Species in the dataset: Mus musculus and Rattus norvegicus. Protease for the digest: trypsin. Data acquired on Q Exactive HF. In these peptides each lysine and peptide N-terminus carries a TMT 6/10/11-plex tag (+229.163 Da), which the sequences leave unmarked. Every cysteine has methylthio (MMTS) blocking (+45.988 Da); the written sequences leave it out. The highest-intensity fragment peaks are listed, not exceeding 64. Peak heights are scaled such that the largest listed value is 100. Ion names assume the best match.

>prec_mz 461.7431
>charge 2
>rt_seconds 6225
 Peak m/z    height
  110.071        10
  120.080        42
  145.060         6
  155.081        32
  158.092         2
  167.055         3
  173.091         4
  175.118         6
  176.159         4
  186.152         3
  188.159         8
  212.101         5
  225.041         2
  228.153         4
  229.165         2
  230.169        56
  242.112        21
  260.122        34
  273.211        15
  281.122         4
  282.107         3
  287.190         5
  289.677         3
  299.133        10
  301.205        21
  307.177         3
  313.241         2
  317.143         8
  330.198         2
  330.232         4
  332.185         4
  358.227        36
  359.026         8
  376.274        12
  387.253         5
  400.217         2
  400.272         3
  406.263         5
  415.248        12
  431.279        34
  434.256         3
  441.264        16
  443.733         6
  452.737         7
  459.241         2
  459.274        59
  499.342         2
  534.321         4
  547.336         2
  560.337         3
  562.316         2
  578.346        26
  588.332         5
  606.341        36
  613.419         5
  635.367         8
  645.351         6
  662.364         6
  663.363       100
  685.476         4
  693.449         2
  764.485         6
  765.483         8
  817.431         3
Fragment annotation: {"b(5)": 663.363, "b(3)": 459.274, "cleaved tag": 230.169, "imm(F)": 120.080, "b(4)": 606.341, "b(2)": 358.227, "a(3)": 431.279, "y(3)": 260.122, "internal GP": 155.081, "a(4)": 578.346, "b(1)": 301.205, "y(3)-H2O": 242.112, "b(3)-H2O": 441.264, "a(1)": 273.211, "y(4)-H2O": 299.133, "a(5)": 635.367, "y(4)": 317.143, "p-H2O^2": 452.737, "y(2)-H2O": 145.060, "b(5)-H2O": 645.351, "b(4)-H2O": 588.332, "internal GPG": 212.101, "a(2)": 330.232, "b(7)": 817.431}
Interpretation: AGTFGPGS [99%]
PTMs: only the fixed ones | Formula: C38[13C]4H64N9[15N]O13 | Theoretical neutral mass: 921.4759 Da | Explained intensity: 77% | Backbone bonds with an ion: 6 of 7 | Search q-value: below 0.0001 | Residues the ladder does not order: P6-G7